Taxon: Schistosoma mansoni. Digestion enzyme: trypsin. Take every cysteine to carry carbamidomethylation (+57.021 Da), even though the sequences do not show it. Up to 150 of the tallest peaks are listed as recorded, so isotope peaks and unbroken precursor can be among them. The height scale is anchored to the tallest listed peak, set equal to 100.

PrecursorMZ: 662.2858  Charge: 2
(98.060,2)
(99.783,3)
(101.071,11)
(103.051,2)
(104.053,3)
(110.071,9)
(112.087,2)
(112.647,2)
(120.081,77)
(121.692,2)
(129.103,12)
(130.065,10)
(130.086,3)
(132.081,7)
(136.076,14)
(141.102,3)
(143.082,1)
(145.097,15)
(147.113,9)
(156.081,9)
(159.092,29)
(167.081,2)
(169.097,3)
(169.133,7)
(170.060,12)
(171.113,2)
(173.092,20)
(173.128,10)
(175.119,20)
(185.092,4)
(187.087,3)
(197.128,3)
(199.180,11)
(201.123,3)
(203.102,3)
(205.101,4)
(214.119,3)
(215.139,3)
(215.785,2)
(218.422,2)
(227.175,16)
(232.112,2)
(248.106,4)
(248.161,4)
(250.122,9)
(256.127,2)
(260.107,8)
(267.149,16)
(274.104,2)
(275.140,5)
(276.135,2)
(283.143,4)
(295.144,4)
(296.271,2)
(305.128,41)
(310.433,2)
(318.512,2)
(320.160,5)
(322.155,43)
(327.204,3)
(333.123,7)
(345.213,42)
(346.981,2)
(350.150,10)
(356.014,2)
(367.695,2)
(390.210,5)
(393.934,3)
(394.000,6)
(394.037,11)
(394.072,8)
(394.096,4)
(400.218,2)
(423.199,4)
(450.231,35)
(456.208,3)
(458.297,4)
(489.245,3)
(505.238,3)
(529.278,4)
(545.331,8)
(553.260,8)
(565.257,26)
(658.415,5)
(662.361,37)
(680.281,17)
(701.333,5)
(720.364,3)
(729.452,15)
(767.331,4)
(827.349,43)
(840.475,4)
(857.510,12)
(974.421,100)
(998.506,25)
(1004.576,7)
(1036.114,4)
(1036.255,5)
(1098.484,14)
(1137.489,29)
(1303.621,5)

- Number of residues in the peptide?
  Length: 10 residues.

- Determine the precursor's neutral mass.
  1322.557 Da, found by subtracting 1.00728 from the m/z and multiplying the difference by 2.

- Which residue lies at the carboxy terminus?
  R, that is, arginine.

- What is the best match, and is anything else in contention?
    WYFFDDSSTR - confident, 99%

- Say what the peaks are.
  112.087 -> R-NH3 immonium, 120.081 -> F immonium, 136.076 -> Y immonium, 159.092 -> W immonium, 175.119 -> y(1), 267.149 -> int FF-CO, 295.144 -> int FF, 322.155 -> a(2), 350.150 -> b(2), 450.231 -> y(4), 565.257 -> y(5), 680.281 -> y(6), 827.349 -> y(7), 974.421 -> y(8), 1137.489 -> y(9)
Probable second peptide in the scan: TAFFQALSIPTK (2+), giving 147.113 -> y(1), 173.092 -> b(2), 248.161 -> y(2), 320.160 -> b(3), 345.213 -> y(3), 458.297 -> y(4), 545.331 -> y(5), 658.415 -> y(6), 729.452 -> y(7), 857.510 -> y(8), 1004.576 -> y(9)